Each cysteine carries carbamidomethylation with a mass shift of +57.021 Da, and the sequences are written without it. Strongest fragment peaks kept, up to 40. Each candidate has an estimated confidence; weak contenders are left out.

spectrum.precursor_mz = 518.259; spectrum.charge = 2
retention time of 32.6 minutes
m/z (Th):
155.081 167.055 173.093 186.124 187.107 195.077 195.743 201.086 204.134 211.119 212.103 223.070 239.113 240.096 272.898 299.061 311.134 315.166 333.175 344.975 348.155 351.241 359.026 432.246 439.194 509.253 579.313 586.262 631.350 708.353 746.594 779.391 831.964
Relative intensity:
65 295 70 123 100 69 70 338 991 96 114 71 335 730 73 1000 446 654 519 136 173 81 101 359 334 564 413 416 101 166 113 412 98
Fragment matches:
204.134  y2
240.096  b2-NH3
315.166  y3-H2O
509.253  prec-H2O^2+
333.175  y3
311.134  b3-NH3
586.262  b5-H2O
579.313  y5
779.391  y7
432.246  y4
201.086  internal AE
239.113  b2-H2O
439.194  b4-H2O
348.155  internal AEF
708.353  y6
186.124  y2-H2O
187.107  y2-NH3
173.093  internal AE-CO
Top candidate: QQAEFVEGK (99%)
Modifications: none
Chemical formula: C45H70N12O16
Theoretical neutral mass: 1034.5033 Da
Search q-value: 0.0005

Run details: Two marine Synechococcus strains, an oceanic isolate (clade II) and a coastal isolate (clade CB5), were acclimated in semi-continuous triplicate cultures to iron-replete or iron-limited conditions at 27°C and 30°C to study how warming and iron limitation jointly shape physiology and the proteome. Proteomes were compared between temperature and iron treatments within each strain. Recorded for this sample: organism: Synechococcus sp; material: cells; medium: Aquil synthetic seawater. Protease: trypsin. Mass spectrometer used: Q Exactive.